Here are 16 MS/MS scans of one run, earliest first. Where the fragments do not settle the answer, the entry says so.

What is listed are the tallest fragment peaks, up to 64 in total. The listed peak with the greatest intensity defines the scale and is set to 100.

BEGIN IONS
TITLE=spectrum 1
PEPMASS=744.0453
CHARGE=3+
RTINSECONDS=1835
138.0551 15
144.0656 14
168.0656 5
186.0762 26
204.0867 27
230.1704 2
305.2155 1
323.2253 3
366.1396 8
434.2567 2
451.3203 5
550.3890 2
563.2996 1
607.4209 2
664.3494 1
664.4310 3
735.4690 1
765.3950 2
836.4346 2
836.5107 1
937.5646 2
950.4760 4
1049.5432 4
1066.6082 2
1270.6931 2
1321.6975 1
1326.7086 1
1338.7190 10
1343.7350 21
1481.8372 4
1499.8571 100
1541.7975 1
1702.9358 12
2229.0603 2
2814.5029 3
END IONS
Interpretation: [TMTpro]-EETTANVK[TMTpro] + O-linked sugar of composition HexNAc2Hex2 (+730.264 Da) (site open)
Chance of being right: 90%
Runners-up: none
Annotation:
- 1499.8571: Y0
- 204.0867: ox HexNAc
- 186.0762: ox HexNAc-H2O
- 138.0551: ox HexNAc fragment
- 144.0656: ox HexNAc fragment
- 1702.9358: Y1
- 366.1396: ox HexHexNAc
- 451.3203: y1
- 168.0656: ox HexNAc-2H2O
- 1049.5432: b7
- 950.4760: b6
- 664.4310: y3
- 836.4346: b5
- 550.3890: y2
- 937.5646: y6
- 434.2567: b1
- 1066.6082: y7
- 765.3950: b4
- 305.2155: tag ion
- 836.5107: y5
- 664.3494: b3
- 563.2996: b2
- 735.4690: y4

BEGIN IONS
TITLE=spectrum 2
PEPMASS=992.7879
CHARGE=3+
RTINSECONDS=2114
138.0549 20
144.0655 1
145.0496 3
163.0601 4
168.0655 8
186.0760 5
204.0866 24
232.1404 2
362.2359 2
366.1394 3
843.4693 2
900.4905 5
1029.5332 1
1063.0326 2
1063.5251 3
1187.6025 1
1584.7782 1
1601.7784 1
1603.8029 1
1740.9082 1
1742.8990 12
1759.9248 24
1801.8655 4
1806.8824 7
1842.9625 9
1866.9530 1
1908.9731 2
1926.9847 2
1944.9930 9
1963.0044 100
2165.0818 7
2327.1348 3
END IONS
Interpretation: [TMTpro]-GPN[Glycan:HexNAc2Hex5]GTEGPSQTVVGR
Chance of being right: 90%
Runners-up: none
Molecular formula: C113[13C]7H199N23[15N]2O61
Residues the ladder does not order: P2-N3, G4-T5, P8-V13, G14-R15
Annotation:
- 1963.0044: Y1
- 204.0866: ox HexNAc
- 1759.9248: Y0
- 138.0549: ox HexNAc fragment
- 168.0655: ox HexNAc-2H2O
- 900.4905: y9
- 186.0760: ox HexNAc-H2O
- 366.1394: ox HexHexNAc
- 362.2359: b1
- 843.4693: y8
- 232.1404: y2
- 144.0655: ox HexNAc fragment
- 1187.6025: y12
- 1029.5332: y10

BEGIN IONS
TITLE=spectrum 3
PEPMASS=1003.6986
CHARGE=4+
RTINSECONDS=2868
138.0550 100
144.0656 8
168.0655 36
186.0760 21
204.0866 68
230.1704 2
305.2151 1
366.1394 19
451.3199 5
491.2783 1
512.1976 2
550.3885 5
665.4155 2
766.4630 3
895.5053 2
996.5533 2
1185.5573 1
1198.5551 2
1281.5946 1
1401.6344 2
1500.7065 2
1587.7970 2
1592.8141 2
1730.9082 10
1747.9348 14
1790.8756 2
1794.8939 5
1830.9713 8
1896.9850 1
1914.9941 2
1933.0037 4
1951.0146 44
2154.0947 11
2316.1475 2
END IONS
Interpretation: [TMTpro]-GENFTETDVK[TMTpro] with an N-glycan of about 2264 Da, composition not settled
Chance of being right: 90%
Runners-up: none
Annotation:
- 138.0550: ox HexNAc fragment
- 204.0866: ox HexNAc
- 1951.0146: Y1
- 168.0655: ox HexNAc-2H2O
- 186.0760: ox HexNAc-H2O
- 366.1394: ox HexHexNAc
- 1747.9348: Y0
- 2154.0947: Y2
- 144.0656: ox HexNAc fragment
- 451.3199: y1
- 550.3885: y2
- 766.4630: y4
- 2316.1475: Y3
- 1198.5551: b8
- 895.5053: y5
- 512.1976: ox HexHexNAcFuc
- 996.5533: y6
- 665.4155: y3
- 305.2151: tag ion
- 491.2783: b2

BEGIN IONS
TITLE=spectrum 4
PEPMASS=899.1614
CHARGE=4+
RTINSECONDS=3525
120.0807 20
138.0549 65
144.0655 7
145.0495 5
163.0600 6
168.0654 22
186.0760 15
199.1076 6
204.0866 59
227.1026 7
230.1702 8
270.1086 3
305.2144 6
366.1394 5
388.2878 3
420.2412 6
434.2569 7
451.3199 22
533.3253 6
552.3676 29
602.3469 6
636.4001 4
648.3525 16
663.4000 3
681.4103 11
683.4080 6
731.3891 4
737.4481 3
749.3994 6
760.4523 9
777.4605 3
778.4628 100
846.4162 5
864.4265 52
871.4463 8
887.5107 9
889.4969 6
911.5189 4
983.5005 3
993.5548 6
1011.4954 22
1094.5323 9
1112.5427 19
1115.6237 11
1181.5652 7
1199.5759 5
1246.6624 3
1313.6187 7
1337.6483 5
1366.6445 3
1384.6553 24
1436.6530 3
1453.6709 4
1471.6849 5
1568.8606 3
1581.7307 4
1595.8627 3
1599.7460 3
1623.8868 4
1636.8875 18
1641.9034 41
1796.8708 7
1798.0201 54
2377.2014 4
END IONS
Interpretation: unassigned

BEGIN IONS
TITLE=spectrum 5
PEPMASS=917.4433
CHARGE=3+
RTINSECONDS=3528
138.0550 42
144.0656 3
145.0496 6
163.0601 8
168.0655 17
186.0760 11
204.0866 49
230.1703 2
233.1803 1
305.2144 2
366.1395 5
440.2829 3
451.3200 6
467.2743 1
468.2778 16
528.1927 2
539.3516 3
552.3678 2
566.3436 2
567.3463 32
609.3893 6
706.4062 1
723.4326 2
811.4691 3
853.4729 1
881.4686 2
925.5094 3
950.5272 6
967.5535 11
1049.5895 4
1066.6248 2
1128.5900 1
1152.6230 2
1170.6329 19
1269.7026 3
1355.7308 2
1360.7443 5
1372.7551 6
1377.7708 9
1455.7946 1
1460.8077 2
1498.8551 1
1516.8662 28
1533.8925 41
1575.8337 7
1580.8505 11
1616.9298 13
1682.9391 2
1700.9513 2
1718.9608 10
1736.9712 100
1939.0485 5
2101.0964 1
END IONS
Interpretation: [TMTpro]-YVPFN[Glycan:HexNAc2Hex5]GTK[TMTpro]
Chance of being right: 90%
Runners-up: none
Molecular formula: C106[13C]14H190N14[15N]4O53
Residues the ladder does not order: P3-F4
Annotation:
- 1736.9712: Y1
- 204.0866: ox HexNAc
- 138.0550: ox HexNAc fragment
- 1533.8925: Y0
- 567.3463: b2
- 168.0655: ox HexNAc-2H2O
- 468.2778: b1
- 967.5535: y6
- 186.0760: ox HexNAc-H2O
- 451.3200: y1
- 609.3893: y3
- 950.5272: y6-NH3
- 366.1395: ox HexHexNAc
- 1049.5895: y7-NH3
- 925.5094: b5
- 144.0656: ox HexNAc fragment
- 539.3516: a2
- 811.4691: b4
- 440.2829: a1
- 305.2144: tag ion
- 723.4326: y4
- 552.3678: y2
- 1066.6248: y7
- 528.1927: ox Hex2HexNAc
- 706.4062: y4-NH3
- 853.4729: y5-NH3

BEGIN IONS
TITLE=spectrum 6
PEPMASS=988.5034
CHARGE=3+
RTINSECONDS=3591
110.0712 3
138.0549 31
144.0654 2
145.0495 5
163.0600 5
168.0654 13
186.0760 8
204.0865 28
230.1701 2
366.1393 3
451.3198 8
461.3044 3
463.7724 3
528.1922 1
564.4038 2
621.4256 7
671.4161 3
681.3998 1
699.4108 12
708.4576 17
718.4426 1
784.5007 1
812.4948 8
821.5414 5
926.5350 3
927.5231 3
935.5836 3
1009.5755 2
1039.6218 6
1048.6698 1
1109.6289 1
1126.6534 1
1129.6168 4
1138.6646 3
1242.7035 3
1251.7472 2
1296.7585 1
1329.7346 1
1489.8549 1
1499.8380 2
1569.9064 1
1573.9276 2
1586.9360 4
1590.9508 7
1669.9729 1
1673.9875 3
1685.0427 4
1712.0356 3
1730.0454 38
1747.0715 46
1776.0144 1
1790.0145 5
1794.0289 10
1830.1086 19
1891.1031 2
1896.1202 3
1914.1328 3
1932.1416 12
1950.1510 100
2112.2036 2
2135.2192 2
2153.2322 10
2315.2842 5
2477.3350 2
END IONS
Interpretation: [TMTpro]-GVTHLN[Glycan:HexNAc2Hex5]ISGLK[TMTpro]
Chance of being right: 90%
Runners-up: none
Molecular formula: C112[13C]14H213N19[15N]4O56
Residues the ladder does not order: G1-V2, T3-H4
Annotation:
- 1950.1510: Y1
- 1747.0715: Y0
- 138.0549: ox HexNAc fragment
- 204.0865: ox HexNAc
- 708.4576: y4
- 168.0654: ox HexNAc-2H2O
- 699.4108: b4
- 2153.2322: Y2
- 451.3198: y1
- 186.0760: ox HexNAc-H2O
- 812.4948: b5
- 621.4256: y3
- 1039.6218: b7
- 821.5414: y5
- 2315.2842: Y3
- 926.5350: b6
- 463.7724: b6 2+
- 935.5836: y6
- 366.1393: ox HexHexNAc
- 461.3044: b2
- 110.0712: immonium H
- 671.4161: a4
- 2477.3350: Y4
- 564.4038: y2
- 144.0654: ox HexNAc fragment
- 1126.6534: b8
- 784.5007: a5
- 528.1922: ox Hex2HexNAc
- 681.3998: b4-H2O
- 1296.7585: b10
- 1109.6289: b8-NH3
- 1048.6698: y7

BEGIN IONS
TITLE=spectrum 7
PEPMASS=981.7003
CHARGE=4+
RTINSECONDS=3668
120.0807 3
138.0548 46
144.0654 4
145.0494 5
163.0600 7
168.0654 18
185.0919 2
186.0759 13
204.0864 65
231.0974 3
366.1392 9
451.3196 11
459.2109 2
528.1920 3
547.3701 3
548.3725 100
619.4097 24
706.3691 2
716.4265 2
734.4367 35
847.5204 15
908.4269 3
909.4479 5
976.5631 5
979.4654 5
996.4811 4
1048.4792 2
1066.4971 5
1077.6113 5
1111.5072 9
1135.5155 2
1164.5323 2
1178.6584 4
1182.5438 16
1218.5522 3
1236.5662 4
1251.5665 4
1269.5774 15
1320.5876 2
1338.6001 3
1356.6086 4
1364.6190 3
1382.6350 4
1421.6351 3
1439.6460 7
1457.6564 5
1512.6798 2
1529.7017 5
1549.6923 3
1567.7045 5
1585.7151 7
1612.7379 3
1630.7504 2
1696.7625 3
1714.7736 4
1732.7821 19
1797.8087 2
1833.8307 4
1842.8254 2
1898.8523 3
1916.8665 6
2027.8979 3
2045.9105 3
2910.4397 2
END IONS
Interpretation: no reliable match

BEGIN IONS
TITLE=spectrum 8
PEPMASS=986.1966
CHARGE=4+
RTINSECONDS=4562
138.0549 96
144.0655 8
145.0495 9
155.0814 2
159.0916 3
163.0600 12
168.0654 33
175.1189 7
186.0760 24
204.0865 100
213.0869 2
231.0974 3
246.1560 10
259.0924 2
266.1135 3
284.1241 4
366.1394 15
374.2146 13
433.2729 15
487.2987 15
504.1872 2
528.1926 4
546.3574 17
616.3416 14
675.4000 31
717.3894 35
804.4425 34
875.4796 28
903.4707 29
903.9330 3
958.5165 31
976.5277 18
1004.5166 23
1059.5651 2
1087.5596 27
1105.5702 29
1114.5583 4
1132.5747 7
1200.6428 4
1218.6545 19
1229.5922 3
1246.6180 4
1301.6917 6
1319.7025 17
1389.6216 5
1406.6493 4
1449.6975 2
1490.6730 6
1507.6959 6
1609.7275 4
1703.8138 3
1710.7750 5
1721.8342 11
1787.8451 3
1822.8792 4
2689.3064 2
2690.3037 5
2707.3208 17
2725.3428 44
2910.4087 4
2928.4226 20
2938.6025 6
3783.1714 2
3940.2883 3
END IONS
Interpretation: [TMTpro]-QLEEATEITC[Carbamidomethyl]N[Glycan:HexNAc2Hex5]QTWTELQAR
Chance of being right: 90%
Runners-up: none
Molecular formula: C155[13C]7H262N32[15N]2O76S
Residues the ladder does not order: none
Annotation:
- 204.0865: ox HexNAc
- 138.0549: ox HexNAc fragment
- 2725.3428: Y0
- 717.3894: y6
- 804.4425: b4
- 168.0654: ox HexNAc-2H2O
- 675.4000: b3
- 958.5165: b6-H2O
- 903.4707: y7
- 1105.5702: b7
- 875.4796: b5
- 1087.5596: b7-H2O
- 186.0760: ox HexNAc-H2O
- 1004.5166: y8
- 2928.4226: Y1
- 1218.6545: b8
- 976.5277: b6
- 1319.7025: b9
- 546.3574: b2
- 487.2987: y4
- 433.2729: b1
- 366.1394: ox HexHexNAc
- 616.3416: y5
- 374.2146: y3
- 1721.8342: b12
- 246.1560: y2
- 144.0655: ox HexNAc fragment
- 1132.5747: y9
- 175.1189: y1
- 1301.6917: b9-H2O
- 1507.6959: y12
- 1490.6730: y12-NH3
- 1389.6216: y11-NH3
- 528.1926: ox Hex2HexNAc
- 1406.6493: y11
- 1822.8792: b13
- 1246.6180: y10
- 1114.5583: y9-H2O
- 1200.6428: b8-H2O
- 231.0974: internal TE
- 1703.8138: b12-H2O
- 159.0916: immonium W
- 1229.5922: y10-NH3
- 504.1872: internal TC[Carbamidomethyl]NQ
- 259.0924: internal EE
- 213.0869: internal TE-H2O

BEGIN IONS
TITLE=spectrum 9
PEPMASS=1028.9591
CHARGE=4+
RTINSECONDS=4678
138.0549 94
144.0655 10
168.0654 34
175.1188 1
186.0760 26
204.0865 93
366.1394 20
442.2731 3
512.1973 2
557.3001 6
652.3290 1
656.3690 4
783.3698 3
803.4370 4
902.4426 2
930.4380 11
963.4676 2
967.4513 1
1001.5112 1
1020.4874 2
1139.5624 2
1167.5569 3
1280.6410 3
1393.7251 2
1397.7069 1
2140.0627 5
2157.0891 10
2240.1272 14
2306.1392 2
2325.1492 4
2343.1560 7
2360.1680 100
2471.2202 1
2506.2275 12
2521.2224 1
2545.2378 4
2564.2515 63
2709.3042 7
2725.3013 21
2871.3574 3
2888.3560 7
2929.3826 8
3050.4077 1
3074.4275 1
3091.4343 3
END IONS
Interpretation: [TMTpro]-HDVFC[Carbamidomethyl]GFLLC[Carbamidomethyl]TNLTR with an N-glycan of about 1956 Da, composition not settled
Chance of being right: 90%
Runners-up: none
Annotation:
- 2360.1680: Y1
- 138.0549: ox HexNAc fragment
- 204.0865: ox HexNAc
- 168.0654: ox HexNAc-2H2O
- 186.0760: ox HexNAc-H2O
- 2725.3013: Y3
- 366.1394: ox HexHexNAc
- 2506.2275: Y1+Fuc
- 144.0655: ox HexNAc fragment
- 2157.0891: Y0
- 2709.3042: Y2+Fuc
- 557.3001: b2
- 656.3690: b3
- 803.4370: b4
- 1167.5569: b7
- 1280.6410: b8
- 442.2731: b1
- 1393.7251: b9
- 1020.4874: b6
- 512.1973: ox HexHexNAcFuc
- 1139.5624: a7
- 963.4676: b5
- 175.1188: y1

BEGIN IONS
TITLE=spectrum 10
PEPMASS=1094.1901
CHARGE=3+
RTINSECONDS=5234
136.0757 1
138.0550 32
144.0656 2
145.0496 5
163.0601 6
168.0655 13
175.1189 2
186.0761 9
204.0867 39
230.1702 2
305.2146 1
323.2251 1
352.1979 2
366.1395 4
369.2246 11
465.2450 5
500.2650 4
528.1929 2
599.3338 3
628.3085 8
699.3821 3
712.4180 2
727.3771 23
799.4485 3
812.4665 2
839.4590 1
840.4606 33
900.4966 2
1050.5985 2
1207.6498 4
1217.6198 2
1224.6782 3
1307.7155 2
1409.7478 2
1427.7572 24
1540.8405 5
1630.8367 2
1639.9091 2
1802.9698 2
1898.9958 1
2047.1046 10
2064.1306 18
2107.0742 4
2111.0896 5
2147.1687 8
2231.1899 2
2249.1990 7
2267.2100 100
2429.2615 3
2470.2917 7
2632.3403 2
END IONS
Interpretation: [TMTpro]-C[Carbamidomethyl]YVIPLN[Glycan:HexNAc2Hex5]TSIVMPPR
Chance of being right: 90%
Runners-up: none
Molecular formula: C133[13C]7H231N23[15N]2O59S2
Residues the ladder does not order: P5-L6
Annotation:
- 2267.2100: Y1
- 204.0867: ox HexNAc
- 840.4606: b4
- 138.0550: ox HexNAc fragment
- 727.3771: b3
- 2064.1306: Y0
- 168.0655: ox HexNAc-2H2O
- 369.2246: y3
- 186.0761: ox HexNAc-H2O
- 628.3085: b2
- 2470.2917: Y2
- 465.2450: b1
- 500.2650: y4
- 366.1395: ox HexHexNAc
- 1207.6498: y11-NH3
- 599.3338: y5
- 799.4485: y7
- 1224.6782: y11
- 699.3821: a3
- 144.0656: ox HexNAc fragment
- 1050.5985: b6
- 2632.3403: Y3
- 900.4966: y8
- 175.1189: y1
- 812.4665: a4
- 352.1979: y3-NH3
- 712.4180: y6
- 528.1929: ox Hex2HexNAc
- 305.2146: tag ion
- 136.0757: immonium Y

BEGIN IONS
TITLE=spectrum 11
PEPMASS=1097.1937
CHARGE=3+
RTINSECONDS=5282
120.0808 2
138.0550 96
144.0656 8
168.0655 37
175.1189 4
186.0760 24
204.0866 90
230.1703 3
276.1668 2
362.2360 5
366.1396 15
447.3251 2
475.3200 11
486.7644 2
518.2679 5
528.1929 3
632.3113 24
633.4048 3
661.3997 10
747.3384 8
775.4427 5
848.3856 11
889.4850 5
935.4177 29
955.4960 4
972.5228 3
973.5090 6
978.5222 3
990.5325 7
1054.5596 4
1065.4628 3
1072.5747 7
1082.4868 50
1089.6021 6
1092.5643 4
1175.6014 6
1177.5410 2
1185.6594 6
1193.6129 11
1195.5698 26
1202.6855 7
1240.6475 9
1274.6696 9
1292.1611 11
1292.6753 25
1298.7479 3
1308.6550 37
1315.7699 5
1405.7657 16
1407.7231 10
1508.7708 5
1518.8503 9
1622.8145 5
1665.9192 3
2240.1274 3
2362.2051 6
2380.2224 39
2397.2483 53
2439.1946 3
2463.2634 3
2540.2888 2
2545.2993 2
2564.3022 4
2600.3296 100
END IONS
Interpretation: [TMTpro]-GLWN[Glycan:HexNAc2Hex3]NTVLIFSTDNGGQTR
Chance of being right: 90%
Runners-up: none
Molecular formula: C133[13C]7H222N30[15N]2O58
Residues the ladder does not order: G15-Q17
Annotation:
- 2600.3296: Y1
- 138.0550: ox HexNAc fragment
- 204.0866: ox HexNAc
- 2397.2483: Y0
- 1082.4868: y10
- 1308.6550: y12
- 168.0655: ox HexNAc-2H2O
- 935.4177: y9
- 1195.5698: y11
- 632.3113: y6
- 186.0760: ox HexNAc-H2O
- 366.1396: ox HexHexNAc
- 475.3200: b2
- 848.3856: y8
- 661.3997: b3
- 1407.7231: y13
- 747.3384: y7
- 144.0656: ox HexNAc fragment
- 1202.6855: b8
- 1072.5747: b7-NH3
- 990.5325: b6
- 1089.6021: b7
- 973.5090: b6-NH3
- 1185.6594: b8-NH3
- 775.4427: b4
- 362.2360: b1
- 1508.7708: y14
- 1622.8145: y15
- 1315.7699: b9
- 889.4850: b5
- 518.2679: y5
- 175.1189: y1
- 1065.4628: y10-NH3
- 972.5228: b6-H2O
- 528.1929: ox Hex2HexNAc
- 633.4048: a3
- 1298.7479: b9-NH3
- 120.0808: immonium F
- 447.3251: a2
- 276.1668: y2

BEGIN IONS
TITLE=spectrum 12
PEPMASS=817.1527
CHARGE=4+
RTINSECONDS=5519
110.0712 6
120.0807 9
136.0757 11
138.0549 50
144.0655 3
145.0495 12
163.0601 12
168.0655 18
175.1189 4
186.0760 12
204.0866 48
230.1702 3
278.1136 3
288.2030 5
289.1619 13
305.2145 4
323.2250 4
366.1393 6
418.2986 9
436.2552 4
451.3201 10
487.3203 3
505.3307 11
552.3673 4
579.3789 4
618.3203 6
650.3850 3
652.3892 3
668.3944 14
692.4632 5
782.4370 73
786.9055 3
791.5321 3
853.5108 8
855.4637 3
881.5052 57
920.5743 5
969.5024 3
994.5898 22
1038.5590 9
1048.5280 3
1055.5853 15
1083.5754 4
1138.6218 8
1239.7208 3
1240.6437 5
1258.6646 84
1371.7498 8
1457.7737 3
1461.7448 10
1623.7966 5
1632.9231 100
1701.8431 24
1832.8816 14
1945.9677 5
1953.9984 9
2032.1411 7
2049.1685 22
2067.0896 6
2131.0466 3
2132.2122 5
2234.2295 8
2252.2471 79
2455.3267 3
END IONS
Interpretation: [TMTpro]-LSYNVIPLN[Glycan:HexNAc2Hex5]LTLDNR
Chance of being right: 90%
Runners-up: none
Molecular formula: C132[13C]7H230N24[15N]2O62
Residues the ladder does not order: P7-L10, T11-D13
Annotation:
- 2252.2471: Y1
- 782.4370: b4
- 881.5052: b5
- 138.0549: ox HexNAc fragment
- 204.0866: ox HexNAc
- 994.5898: b6
- 2049.1685: Y0
- 168.0655: ox HexNAc-2H2O
- 1055.5853: y9
- 668.3944: b3
- 289.1619: y2
- 186.0760: ox HexNAc-H2O
- 505.3307: b2
- 136.0757: immonium Y
- 418.2986: b1
- 1038.5590: y9-NH3
- 853.5108: a5
- 366.1393: ox HexHexNAc
- 618.3203: y5
- 305.2145: tag ion
- 175.1189: y1
- 144.0655: ox HexNAc fragment
- 650.3850: b3-H2O
- 2455.3267: Y2
- 278.1136: internal YN
- 487.3203: b2-H2O

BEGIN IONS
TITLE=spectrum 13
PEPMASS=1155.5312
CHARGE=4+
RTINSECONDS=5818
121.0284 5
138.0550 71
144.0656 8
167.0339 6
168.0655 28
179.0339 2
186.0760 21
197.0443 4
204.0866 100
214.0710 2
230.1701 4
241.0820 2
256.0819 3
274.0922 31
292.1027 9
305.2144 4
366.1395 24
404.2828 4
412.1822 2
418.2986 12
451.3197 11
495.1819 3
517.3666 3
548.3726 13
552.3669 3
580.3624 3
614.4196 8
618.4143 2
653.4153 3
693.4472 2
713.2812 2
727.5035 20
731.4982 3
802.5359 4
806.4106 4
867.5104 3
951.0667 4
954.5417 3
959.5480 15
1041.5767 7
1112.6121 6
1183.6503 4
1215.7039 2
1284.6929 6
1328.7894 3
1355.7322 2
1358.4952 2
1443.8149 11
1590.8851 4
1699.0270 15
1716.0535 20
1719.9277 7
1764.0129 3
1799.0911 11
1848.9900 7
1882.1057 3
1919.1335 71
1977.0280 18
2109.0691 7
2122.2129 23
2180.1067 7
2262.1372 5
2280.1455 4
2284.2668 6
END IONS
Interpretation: [TMTpro]-VLTLANFTTK[TMTpro] with an N-glycan of about 2903 Da, composition not settled
Chance of being right: 90%
Runners-up: none
Annotation:
- 204.0866: ox HexNAc
- 138.0550: ox HexNAc fragment
- 1919.1335: Y1
- 274.0922: ox NeuAc-H2O
- 168.0655: ox HexNAc-2H2O
- 366.1395: ox HexHexNAc
- 2122.2129: Y2
- 186.0760: ox HexNAc-H2O
- 1716.0535: Y0
- 451.3197: y1
- 292.1027: ox NeuAc
- 144.0656: ox HexNAc fragment
- 2284.2668: Y3
- 305.2144: tag ion
- 802.5359: b5
- 404.2828: b1
- 653.4153: y3
- 731.4982: b4
- 517.3666: b2
- 552.3669: y2
- 618.4143: b3

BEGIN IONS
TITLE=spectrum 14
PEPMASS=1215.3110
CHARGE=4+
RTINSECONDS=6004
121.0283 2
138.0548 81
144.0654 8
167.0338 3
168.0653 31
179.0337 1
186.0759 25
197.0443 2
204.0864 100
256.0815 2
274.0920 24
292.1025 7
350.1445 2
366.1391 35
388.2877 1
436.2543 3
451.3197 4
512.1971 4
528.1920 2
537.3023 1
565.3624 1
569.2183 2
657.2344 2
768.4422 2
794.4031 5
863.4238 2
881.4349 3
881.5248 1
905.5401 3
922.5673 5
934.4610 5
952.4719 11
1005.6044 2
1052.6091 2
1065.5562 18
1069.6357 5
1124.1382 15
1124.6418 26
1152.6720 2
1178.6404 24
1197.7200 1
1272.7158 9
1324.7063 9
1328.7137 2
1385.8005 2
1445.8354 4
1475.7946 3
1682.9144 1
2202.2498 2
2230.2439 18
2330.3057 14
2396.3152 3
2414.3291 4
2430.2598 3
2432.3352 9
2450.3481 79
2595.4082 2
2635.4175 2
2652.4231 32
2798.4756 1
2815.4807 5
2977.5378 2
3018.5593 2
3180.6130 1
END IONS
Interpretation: [TMTpro]-MTQESALIFPFLNK[TMTpro] with an N-glycan of about 2611 Da, composition not settled
Chance of being right: 90%
Runners-up: none
Annotation:
- 204.0864: ox HexNAc
- 138.0548: ox HexNAc fragment
- 2450.3481: Y1
- 366.1391: ox HexHexNAc
- 168.0653: ox HexNAc-2H2O
- 1124.6418: Y0 2+ isotope
- 186.0759: ox HexNAc-H2O
- 274.0920: ox NeuAc-H2O
- 1178.6404: b8
- 1065.5562: b7
- 1124.1382: Y0 2+
- 952.4719: b6
- 144.0654: ox HexNAc fragment
- 292.1025: ox NeuAc
- 2815.4807: Y3
- 922.5673: y5
- 794.4031: b4
- 934.4610: b6-H2O
- 1069.6357: y6
- 451.3197: y1
- 881.4349: b5
- 905.5401: y5-NH3
- 436.2543: b1
- 2977.5378: Y4
- 863.4238: b5-H2O
- 657.2344: ox HexHexNAcNeuAc
- 1052.6091: y6-NH3
- 528.1920: ox Hex2HexNAc
- 537.3023: b2
- 565.3624: y2
- 1682.9144: b12

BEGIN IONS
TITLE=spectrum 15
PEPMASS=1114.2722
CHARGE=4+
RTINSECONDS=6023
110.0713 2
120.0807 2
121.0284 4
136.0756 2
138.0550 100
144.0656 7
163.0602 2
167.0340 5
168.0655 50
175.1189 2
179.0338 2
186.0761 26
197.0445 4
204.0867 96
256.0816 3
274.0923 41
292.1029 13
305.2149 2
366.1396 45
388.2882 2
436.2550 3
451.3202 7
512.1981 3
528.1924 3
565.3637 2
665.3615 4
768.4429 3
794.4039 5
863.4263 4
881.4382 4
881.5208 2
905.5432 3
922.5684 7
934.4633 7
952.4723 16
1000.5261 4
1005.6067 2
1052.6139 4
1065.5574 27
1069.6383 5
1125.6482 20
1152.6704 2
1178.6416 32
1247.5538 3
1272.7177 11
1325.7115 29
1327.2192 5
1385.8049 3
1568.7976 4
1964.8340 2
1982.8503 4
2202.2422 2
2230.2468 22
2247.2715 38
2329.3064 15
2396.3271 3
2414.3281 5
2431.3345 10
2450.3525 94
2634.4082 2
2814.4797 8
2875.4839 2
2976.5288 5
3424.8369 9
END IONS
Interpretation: [TMTpro]-MTQESALIFPFLNK[TMTpro] carrying about 2206 Da of N-glycan of unsettled composition, taking the precursor as the M+1 isotope peak
Chance of being right: 90%
Runners-up: none
Annotation:
- 138.0550: ox HexNAc fragment
- 204.0867: ox HexNAc
- 2450.3525: Y1
- 168.0655: ox HexNAc-2H2O
- 366.1396: ox HexHexNAc
- 274.0923: ox NeuAc-H2O
- 2247.2715: Y0
- 1178.6416: b8
- 1325.7115: b9
- 1065.5574: b7
- 186.0761: ox HexNAc-H2O
- 952.4723: b6
- 292.1029: ox NeuAc
- 451.3202: y1
- 934.4633: b6-H2O
- 144.0656: ox HexNAc fragment
- 922.5684: y5
- 1327.2192: Y2 2+
- 1069.6383: y6
- 794.4039: b4
- 863.4263: b5-H2O
- 665.3615: b3
- 881.4382: b5
- 1052.6139: y6-NH3
- 436.2550: b1
- 528.1924: ox Hex2HexNAc
- 905.5432: y5-NH3
- 512.1981: ox HexHexNAcFuc
- 120.0807: immonium F
- 565.3637: y2
- 305.2149: tag ion

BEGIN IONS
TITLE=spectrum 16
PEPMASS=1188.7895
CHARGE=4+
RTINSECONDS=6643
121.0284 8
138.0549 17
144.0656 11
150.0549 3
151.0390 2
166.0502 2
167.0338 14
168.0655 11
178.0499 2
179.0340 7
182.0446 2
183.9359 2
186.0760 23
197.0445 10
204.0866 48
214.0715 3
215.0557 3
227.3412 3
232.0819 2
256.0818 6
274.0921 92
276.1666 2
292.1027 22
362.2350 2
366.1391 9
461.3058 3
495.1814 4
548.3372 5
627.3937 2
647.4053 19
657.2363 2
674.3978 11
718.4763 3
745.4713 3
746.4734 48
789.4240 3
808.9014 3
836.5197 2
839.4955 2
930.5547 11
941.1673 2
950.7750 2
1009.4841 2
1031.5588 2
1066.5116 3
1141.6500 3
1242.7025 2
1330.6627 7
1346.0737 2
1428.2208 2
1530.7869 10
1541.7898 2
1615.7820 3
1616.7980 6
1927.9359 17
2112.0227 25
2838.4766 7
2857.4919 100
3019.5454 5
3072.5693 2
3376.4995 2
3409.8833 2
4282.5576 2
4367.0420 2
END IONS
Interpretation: [TMTpro]-GVSVVPSPGGTPTSPSDIEDWIVTR, carrying O-linked sugar of composition HexNAc2Hex2NeuAc4 (+1894.646 Da) at an undetermined site
Chance of being right: 90%
Runners-up: none
Annotation:
- 2857.4919: Y0
- 274.0921: ox NeuAc-H2O
- 204.0866: ox HexNAc
- 746.4734: b5
- 2112.0227: y20
- 186.0760: ox HexNAc-H2O
- 292.1027: ox NeuAc
- 647.4053: b4
- 138.0549: ox HexNAc fragment
- 1927.9359: y18
- 168.0655: ox HexNAc-2H2O
- 674.3978: y5
- 144.0656: ox HexNAc fragment
- 930.5547: b7
- 1530.7869: Y1 2+
- 366.1391: ox HexHexNAc
- 1330.6627: y11
- 1616.7980: y14 isotope
- 548.3372: b3
- 1615.7820: y14
- 461.3058: b2
- 789.4240: y6
- 1141.6500: b10
- 718.4763: a5
- 1242.7025: b11
- 276.1666: y2
- 1031.5588: y8
- 657.2363: ox HexHexNAcNeuAc
- 362.2350: b1

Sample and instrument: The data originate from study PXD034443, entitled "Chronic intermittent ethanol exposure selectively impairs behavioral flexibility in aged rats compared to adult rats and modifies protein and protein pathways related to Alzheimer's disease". Taxon: Rattus norvegicus. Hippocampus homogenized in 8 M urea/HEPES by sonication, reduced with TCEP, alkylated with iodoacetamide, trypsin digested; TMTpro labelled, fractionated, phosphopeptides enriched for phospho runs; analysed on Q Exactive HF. Sample details: material: hippocampus; time: young adult (8 weeks old at start); tmt mix: ethanol gavage and water gavage rats; fraction: 12. Proteins were digested with trypsin. Instrument used: Q Exactive HF.